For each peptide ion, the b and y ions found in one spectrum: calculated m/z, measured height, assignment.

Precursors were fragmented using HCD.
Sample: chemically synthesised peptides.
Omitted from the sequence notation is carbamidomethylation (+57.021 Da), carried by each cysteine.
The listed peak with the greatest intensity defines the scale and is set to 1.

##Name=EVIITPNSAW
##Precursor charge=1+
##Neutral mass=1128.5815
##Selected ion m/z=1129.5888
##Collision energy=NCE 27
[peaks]
pico m/z 205.097, int. 0.01 (y1)
pico m/z 229.118, int. 0.06 (b2)
pico m/z 342.202, int. 0.13 (b3)
pico m/z 363.166, int. 0.01 (y3)
pico m/z 455.286, int. 0.09 (b4)
pico m/z 477.209, int. 0.01 (y4)
pico m/z 556.334, int. 0.13 (b5)
pico m/z 574.262, int. 1.00 (y5)
pico m/z 675.310, int. 0.32 (y6)
pico m/z 788.394, int. 0.04 (y7)
pico m/z 854.462, int. 0.02 (b8)
pico m/z 901.478, int. 0.02 (y8)
pico m/z 925.499, int. 0.04 (b9)

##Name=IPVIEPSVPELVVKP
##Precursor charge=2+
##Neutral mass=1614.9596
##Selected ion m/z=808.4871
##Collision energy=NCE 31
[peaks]
pico m/z 116.071, int. 0.07 (y1)
pico m/z 211.144, int. 0.64 (b2)
pico m/z 244.166, int. 0.39 (y2)
pico m/z 310.213, int. 1.00 (b3)
pico m/z 343.234, int. 0.04 (y3)
pico m/z 423.297, int. 0.23 (b4)
pico m/z 532.821, int. 0.09 (y10^2)
pico m/z 552.339, int. 0.53 (b5)
pico m/z 649.392, int. 0.03 (b6)
pico m/z 684.429, int. 0.16 (y6)
pico m/z 703.419, int. 0.13 (y13^2)
pico m/z 751.945, int. 0.18 (y14^2)
pico m/z 781.482, int. 0.25 (y7)
pico m/z 835.492, int. 0.54 (b8)
pico m/z 967.582, int. 0.38 (y9)
pico m/z 1061.588, int. 0.39 (b10)
pico m/z 1064.635, int. 1.00 (y10)
pico m/z 1174.672, int. 0.25 (b11)
pico m/z 1193.678, int. 0.31 (y11)
pico m/z 1273.740, int. 0.13 (b12)
pico m/z 1306.762, int. 0.25 (y12)
pico m/z 1372.809, int. 0.08 (b13)
pico m/z 1405.830, int. 0.18 (y13)

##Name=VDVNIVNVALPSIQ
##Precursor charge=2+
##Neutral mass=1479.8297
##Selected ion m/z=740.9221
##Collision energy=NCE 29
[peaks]
pico m/z 147.076, int. 0.20 (y1)
pico m/z 215.103, int. 0.08 (b2)
pico m/z 260.160, int. 0.09 (y2)
pico m/z 314.171, int. 0.06 (b3)
pico m/z 347.193, int. 0.02 (y3)
pico m/z 428.214, int. 0.28 (b4)
pico m/z 444.245, int. 1.00 (y4)
pico m/z 541.298, int. 0.39 (b5)
pico m/z 557.329, int. 0.18 (y5)
pico m/z 628.366, int. 0.02 (y6)
pico m/z 640.366, int. 0.14 (b6)
pico m/z 727.435, int. 0.03 (y7)
pico m/z 754.409, int. 0.21 (b7)
pico m/z 841.478, int. 0.02 (y8)
pico m/z 853.478, int. 0.26 (b8)
pico m/z 924.515, int. 0.42 (b9)
pico m/z 1037.599, int. 0.36 (b10)
pico m/z 1221.684, int. 0.03 (b12)

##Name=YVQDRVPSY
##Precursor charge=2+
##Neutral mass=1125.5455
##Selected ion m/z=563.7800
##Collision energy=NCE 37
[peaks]
pico m/z 182.081, int. 0.10 (y1)
pico m/z 263.139, int. 0.08 (b2)
pico m/z 269.113, int. 0.10 (y2)
pico m/z 331.666, int. 0.02 (b5^2)
pico m/z 366.166, int. 0.21 (y3)
pico m/z 391.198, int. 0.01 (b3)
pico m/z 465.234, int. 0.05 (y4)
pico m/z 621.336, int. 0.18 (y5)
pico m/z 662.326, int. 0.32 (b5)
pico m/z 736.362, int. 0.26 (y6)
pico m/z 761.394, int. 0.06 (b6)
pico m/z 864.421, int. 1.00 (y7)
pico m/z 945.479, int. 0.04 (b8)
pico m/z 963.489, int. 0.18 (y8)

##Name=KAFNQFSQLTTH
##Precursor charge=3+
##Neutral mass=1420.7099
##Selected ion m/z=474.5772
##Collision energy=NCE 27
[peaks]
pico m/z 129.066, int. 0.03 (y2^2)
pico m/z 156.077, int. 0.70 (y1)
pico m/z 200.139, int. 0.05 (b2)
pico m/z 231.129, int. 0.05 (b4^2)
pico m/z 236.132, int. 0.05 (y4^2)
pico m/z 257.124, int. 0.36 (y2)
pico m/z 295.158, int. 0.20 (b5^2)
pico m/z 300.161, int. 0.04 (y5^2)
pico m/z 343.677, int. 0.08 (y6^2)
pico m/z 347.208, int. 0.11 (b3)
pico m/z 358.172, int. 0.62 (y3)
pico m/z 368.692, int. 0.07 (b6^2)
pico m/z 412.208, int. 0.22 (b7^2)
pico m/z 417.211, int. 0.05 (y7^2)
pico m/z 461.251, int. 0.14 (b4)
pico m/z 471.256, int. 0.79 (y4)
pico m/z 476.238, int. 0.02 (b8^2)
pico m/z 532.780, int. 0.02 (b9^2)
pico m/z 589.309, int. 1.00 (b5)
pico m/z 599.315, int. 0.35 (y5)
pico m/z 686.347, int. 0.94 (y6)
pico m/z 736.378, int. 0.26 (b6)
pico m/z 823.410, int. 0.09 (b7)
pico m/z 833.415, int. 0.14 (y7)
pico m/z 951.468, int. 0.11 (b8)

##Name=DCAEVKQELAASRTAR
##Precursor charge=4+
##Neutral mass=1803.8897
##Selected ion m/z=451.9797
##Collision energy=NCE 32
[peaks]
pico m/z 175.119, int. 0.36 (y1)
pico m/z 246.156, int. 0.02 (y2)
pico m/z 276.065, int. 0.20 (b2)
pico m/z 295.672, int. 0.02 (y5^2)
pico m/z 331.191, int. 0.10 (y6^2)
pico m/z 347.102, int. 0.04 (b3)
pico m/z 347.204, int. 0.02 (y3)
pico m/z 366.709, int. 0.32 (y7^2)
pico m/z 410.902, int. 0.28 (y11^3)
pico m/z 423.251, int. 0.36 (y8^2)
pico m/z 443.925, int. 0.26 (y12^3)
pico m/z 476.145, int. 0.04 (b4)
pico m/z 486.939, int. 0.08 (y13^3)
pico m/z 487.773, int. 0.46 (y9^2)
pico m/z 510.618, int. 0.60 (y14^3)
pico m/z 551.802, int. 1.00 (y10^2)
pico m/z 563.962, int. 0.08 (y15^3)
pico m/z 615.849, int. 0.56 (y11^2)
pico m/z 665.383, int. 0.26 (y12^2)
pico m/z 729.905, int. 0.06 (y13^2)

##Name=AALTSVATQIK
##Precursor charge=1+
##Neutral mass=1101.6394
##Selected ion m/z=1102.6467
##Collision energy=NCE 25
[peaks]
pico m/z 388.255, int. 0.39 (y3)
pico m/z 444.245, int. 0.12 (b5)
pico m/z 489.303, int. 0.91 (y4)
pico m/z 543.314, int. 0.44 (b6)
pico m/z 560.340, int. 1.00 (y5)
pico m/z 614.351, int. 0.34 (b7)
pico m/z 659.409, int. 0.29 (y6)
pico m/z 715.398, int. 0.29 (b8)
pico m/z 746.441, int. 0.27 (y7)
pico m/z 843.457, int. 0.70 (b9)
pico m/z 847.488, int. 0.20 (y8)
pico m/z 956.541, int. 0.73 (b10)
pico m/z 960.572, int. 0.22 (y9)

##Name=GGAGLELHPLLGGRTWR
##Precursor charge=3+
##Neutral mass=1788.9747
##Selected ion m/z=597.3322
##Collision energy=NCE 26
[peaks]
pico m/z 243.109, int. 0.11 (b4)
pico m/z 356.193, int. 0.11 (b5)
pico m/z 485.235, int. 0.07 (b6)
pico m/z 528.309, int. 0.46 (y9^2)
pico m/z 596.839, int. 0.75 (y10^2)
pico m/z 598.320, int. 0.07 (b7)
pico m/z 653.381, int. 0.61 (y11^2)
pico m/z 717.902, int. 1.00 (y12^2)
pico m/z 735.378, int. 0.11 (b8)
pico m/z 774.444, int. 0.18 (y13^2)
pico m/z 802.955, int. 0.32 (y14^2)

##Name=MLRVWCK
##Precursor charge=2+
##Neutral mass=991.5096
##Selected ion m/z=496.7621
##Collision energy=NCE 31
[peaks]
pico m/z 147.113, int. 0.50 (y1)
pico m/z 245.132, int. 0.09 (b2)
pico m/z 307.143, int. 0.66 (y2)
pico m/z 343.694, int. 0.10 (b5^2)
pico m/z 374.700, int. 0.02 (y5^2)
pico m/z 401.233, int. 0.37 (b3)
pico m/z 423.709, int. 0.11 (b6^2)
pico m/z 431.242, int. 0.11 (y6^2)
pico m/z 493.223, int. 0.15 (y3)
pico m/z 500.301, int. 0.35 (b4)
pico m/z 592.291, int. 0.11 (y4)
pico m/z 686.381, int. 1.00 (b5)
pico m/z 748.392, int. 0.26 (y5)
pico m/z 846.411, int. 0.46 (b6)
pico m/z 861.476, int. 0.25 (y6)